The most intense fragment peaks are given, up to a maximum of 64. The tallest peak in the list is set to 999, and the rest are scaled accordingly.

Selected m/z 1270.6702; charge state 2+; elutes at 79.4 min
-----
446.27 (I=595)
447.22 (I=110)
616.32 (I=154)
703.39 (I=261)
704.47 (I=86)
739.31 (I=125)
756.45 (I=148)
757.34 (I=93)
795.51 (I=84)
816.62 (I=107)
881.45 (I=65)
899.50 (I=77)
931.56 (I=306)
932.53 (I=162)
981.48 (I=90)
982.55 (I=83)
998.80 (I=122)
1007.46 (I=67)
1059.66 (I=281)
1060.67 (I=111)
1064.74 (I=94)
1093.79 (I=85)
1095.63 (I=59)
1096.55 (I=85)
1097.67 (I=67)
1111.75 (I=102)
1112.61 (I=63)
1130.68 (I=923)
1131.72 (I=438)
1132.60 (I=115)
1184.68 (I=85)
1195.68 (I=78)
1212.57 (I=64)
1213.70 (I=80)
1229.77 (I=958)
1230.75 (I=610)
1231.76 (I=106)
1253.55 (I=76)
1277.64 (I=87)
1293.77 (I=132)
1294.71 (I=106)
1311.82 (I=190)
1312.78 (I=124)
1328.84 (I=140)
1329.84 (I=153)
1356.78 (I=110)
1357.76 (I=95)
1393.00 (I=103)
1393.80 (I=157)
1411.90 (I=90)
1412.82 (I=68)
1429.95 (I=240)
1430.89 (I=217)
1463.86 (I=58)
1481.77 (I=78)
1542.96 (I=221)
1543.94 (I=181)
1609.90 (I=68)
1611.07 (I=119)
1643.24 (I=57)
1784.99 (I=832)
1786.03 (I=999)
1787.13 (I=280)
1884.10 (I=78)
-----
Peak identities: 446.27 -> y4, 616.32 -> y6, 703.39 -> y7, 816.62 -> y8, 931.56 -> y9, 1059.66 -> y10, 1130.68 -> y11, 1229.77 -> y12, 1328.84 -> y13, 1429.95 -> y14, 1542.96 -> y15, 1064.74 -> y20(2+), 899.50 -> b8, 1111.75 -> b10, 1311.82 -> b12, 1481.77 -> b14, 1609.90 -> b15, 1411.90 -> y14-H2O, 881.45 -> b8-H2O, 981.48 -> b9-NH3, 1093.79 -> b10-H2O, 1195.68 -> b11-NH3, 1293.77 -> b12-H2O, 1393.80 -> b13-NH3, 1463.86 -> b14-H2O, 756.45 -> a7, 1184.68 -> a11, 998.80 -> y19-H2O(2+) or b9, 447.22 -> y4 M+1, 704.47 -> y7 M+1, 932.53 -> y9 M+1, 1060.67 -> y10 M+1, 1131.72 -> y11 M+1, 1230.75 -> y12 M+1, 1294.71 -> b12-H2O M+1, 1312.78 -> b12 M+1, 1430.89 -> y14 M+1, 1543.94 -> y15 M+1
Best hit: VLVTNPC(cam)DVLTVVAQDISGLPSSR
Assignment confidence: secure, 99%
Competing matches: -
Modified residues: carbamidomethylation on C7
Chemical formula: C109H186N30O37S
Matched intensity: 66%
Order not fixed by the main ion series: V1-T4, N5-D8, G19-L20, P21-R24

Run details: Taxonomy: Cutibacterium granulosum DSM 20700. Digested with trypsin. The instrument was Orbitrap Fusion Lumos, and the fragmentation method was CID. Fragment tolerance: 0.5 m/z.